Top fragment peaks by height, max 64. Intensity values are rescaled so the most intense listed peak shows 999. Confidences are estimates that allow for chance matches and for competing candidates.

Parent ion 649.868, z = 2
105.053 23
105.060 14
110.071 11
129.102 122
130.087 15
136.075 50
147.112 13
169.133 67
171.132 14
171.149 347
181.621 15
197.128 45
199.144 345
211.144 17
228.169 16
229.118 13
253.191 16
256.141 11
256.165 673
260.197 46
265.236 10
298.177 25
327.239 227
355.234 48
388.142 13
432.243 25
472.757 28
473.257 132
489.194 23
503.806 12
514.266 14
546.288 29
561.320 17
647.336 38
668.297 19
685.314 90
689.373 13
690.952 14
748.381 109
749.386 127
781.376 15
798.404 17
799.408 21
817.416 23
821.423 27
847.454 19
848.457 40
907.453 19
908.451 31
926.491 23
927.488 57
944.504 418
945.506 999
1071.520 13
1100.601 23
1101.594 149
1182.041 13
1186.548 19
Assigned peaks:
y(1)-H2O: 129.102
y(1)-NH3: 130.087
y(1): 147.112
VP-CO internal: 169.133
a(2): 171.149
VP internal: 197.128
b(2): 199.144
a(3): 228.169
DL internal: 229.118
b(3): 256.165
y(2): 260.197
PVT internal: 298.177
a(4): 327.239
b(4): 355.234
y(4): 432.243
y(9)^2: 472.757
y(5): 546.288
y(6): 647.336
y(7): 748.381
y(8): 847.454
y(9)-H2O: 926.491
y(9): 944.504
y(11): 1100.601
Potential peptides:
1) VVGVPVTTNGDLK (confident, 99%)
Modified residues: none
Chemical formula: C57H99N15O19
Monoisotopic mass: 1297.7242 Da
Intensity explained: 56%
Observed mass: 1297.721 Da
Order taken from the database: G10-D11

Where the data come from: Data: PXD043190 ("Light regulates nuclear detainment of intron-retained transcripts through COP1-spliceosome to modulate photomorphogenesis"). The sample was prepared from Arabidopsis thaliana. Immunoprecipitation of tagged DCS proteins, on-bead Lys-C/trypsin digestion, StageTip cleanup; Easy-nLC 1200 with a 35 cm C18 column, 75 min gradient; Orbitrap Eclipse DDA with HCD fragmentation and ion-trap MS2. Conditions of this sample: genotype: DCS3 overexpression (HA tag); treatment: immunoprecipitation bait DCS3 (HA tag). Proteins were proteolysed with trypsin. The experiment used HCD for fragmentation.